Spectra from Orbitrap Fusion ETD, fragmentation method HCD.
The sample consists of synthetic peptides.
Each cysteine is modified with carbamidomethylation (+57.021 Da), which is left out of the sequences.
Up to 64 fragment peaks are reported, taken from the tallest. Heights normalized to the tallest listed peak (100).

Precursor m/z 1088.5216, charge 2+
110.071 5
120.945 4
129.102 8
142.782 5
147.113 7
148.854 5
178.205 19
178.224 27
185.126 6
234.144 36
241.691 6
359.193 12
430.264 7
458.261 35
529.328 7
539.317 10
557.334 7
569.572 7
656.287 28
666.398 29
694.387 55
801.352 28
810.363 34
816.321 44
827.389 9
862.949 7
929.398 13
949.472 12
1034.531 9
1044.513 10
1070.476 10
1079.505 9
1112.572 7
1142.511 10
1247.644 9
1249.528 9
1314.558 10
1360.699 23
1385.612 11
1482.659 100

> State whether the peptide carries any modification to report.
No modifications to list.

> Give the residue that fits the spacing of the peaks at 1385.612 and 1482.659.
Gap of 97.047 observed, consistent with residue mass 97.053 for proline (P).

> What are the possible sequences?
VSSLAVHPAGDNVICGSYDSK [confident]

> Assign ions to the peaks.
110.07 [immonium H]; 129.10 [y1-H2O]; 147.11 [y1]; 185.13 [int. LA]; 234.14 [y2]; 359.19 [int. SSLA]; 430.26 [a5]; 458.26 [b5]; 529.33 [a6]; 539.32 [b6-H2O]; 557.33 [b6]; 656.29 [y6]; 666.40 [a7]; 694.39 [b7]; 801.35 [y15-H2O++]; 810.36 [y15++]; 816.32 [y7]; 929.40 [y8]; 1034.53 [b11]; 1079.51 [precursor-H2O++]; 1142.51 [y10]; 1247.64 [b13]; 1314.56 [y12]; 1360.70 [b14]; 1385.61 [y13]; 1482.66 [y14]